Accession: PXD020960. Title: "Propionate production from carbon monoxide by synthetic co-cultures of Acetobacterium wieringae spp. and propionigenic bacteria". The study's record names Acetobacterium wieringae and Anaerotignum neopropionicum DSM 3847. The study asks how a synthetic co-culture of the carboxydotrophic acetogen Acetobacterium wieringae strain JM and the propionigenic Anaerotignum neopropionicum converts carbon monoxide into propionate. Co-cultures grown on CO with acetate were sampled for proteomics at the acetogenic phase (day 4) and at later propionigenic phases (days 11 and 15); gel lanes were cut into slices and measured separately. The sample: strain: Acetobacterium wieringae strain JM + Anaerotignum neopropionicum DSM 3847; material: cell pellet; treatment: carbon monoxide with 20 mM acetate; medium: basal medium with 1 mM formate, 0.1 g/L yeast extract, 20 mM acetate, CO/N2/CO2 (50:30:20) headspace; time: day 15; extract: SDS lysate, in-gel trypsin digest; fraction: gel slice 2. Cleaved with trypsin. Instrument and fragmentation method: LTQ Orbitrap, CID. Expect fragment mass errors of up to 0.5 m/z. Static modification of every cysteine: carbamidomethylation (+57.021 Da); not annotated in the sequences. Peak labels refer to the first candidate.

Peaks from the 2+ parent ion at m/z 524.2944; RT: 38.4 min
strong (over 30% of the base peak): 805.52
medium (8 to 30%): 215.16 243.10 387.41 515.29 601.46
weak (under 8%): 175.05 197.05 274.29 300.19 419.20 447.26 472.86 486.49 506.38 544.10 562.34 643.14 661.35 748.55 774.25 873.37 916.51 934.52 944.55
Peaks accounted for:
y2 274.29
y3 387.41
y4 486.49
y5 601.46
y6 748.55
y7 805.52
y8 934.52
b2 243.10
b3 300.19
b4 447.26
b5 562.34
b6 661.35
b8 873.37
y8-H2O 916.51
a2 215.16
a4 419.20
prec-H2O++ 515.29
Call: LEGFDVLVR (very strong, 99%)
PTMs: none
Molecular formula: C48H78N12O14
Calculated monoisotopic mass: 1046.5760 Da
Error: -1.7 ppm
Intensity explained: 93%
Cleavages seen: 8 of 8
Protein: phosphoenolpyruvate--glycerone phosphotransferase (dhaK_1, A0A1F2PKU9)
Protein's organism: Acetobacterium wieringae